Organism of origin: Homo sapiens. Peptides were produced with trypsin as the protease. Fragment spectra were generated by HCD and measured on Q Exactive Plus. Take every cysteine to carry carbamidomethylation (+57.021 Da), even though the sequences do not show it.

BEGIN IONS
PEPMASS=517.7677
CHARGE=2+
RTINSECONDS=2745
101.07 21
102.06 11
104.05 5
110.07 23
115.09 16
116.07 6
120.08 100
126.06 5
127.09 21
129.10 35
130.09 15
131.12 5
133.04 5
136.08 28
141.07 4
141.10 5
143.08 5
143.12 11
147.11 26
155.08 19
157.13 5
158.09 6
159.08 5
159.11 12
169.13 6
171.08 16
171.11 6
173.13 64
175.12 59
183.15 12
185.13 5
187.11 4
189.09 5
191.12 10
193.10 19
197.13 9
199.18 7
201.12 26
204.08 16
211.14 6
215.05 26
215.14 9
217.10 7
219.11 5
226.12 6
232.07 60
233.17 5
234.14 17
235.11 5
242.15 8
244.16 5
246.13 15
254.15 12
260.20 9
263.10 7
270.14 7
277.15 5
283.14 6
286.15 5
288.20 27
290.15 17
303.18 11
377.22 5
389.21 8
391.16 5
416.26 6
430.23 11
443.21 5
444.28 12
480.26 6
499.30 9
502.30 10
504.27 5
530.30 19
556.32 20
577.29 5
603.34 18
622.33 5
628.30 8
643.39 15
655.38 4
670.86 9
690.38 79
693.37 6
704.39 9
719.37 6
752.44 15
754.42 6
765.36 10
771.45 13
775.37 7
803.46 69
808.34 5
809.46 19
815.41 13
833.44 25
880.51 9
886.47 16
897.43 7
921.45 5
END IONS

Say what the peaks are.
mz,ion
175.12,y1 +R
290.15,y2 +D
389.21,y3 +V
502.30,y4 +L
603.34,y5 +T
690.38,y6 +S
803.46,y7 +I
232.07,b2 +AC
158.09,y1-17
204.08,a2
133.04,immonium C(cam)

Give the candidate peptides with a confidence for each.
{"ACISTLVDR": 0.99}

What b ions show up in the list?
b2.

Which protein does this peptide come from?
Ankyrin repeat domain-containing protein 35 (ANKRD35, Q8N283), residues 731 to 739.